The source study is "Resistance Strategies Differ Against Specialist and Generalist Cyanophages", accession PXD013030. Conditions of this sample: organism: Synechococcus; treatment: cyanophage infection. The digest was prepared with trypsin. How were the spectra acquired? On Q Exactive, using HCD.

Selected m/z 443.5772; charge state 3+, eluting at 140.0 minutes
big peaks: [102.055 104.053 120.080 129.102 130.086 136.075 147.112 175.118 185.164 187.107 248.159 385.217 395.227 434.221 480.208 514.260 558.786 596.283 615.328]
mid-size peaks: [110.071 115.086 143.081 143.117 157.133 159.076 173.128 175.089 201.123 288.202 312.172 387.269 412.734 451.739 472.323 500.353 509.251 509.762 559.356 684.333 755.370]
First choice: VIVDH(cam)LAETFK, tentative, 50% or VIVDHLAE(cam)TFK, speculative, 20% or something else, speculative, 30%
Measured neutral mass: 1327.710 Da
Annotation for the first candidate:
immonium F 120.080
a2 185.164
y1 147.112
y9^2 558.786
y1-H2O 129.102
y3 395.227
y1-NH3 130.086
immonium E 102.055
y10^2 615.328
y7^2 451.739
y8^2 509.251
immonium H 110.071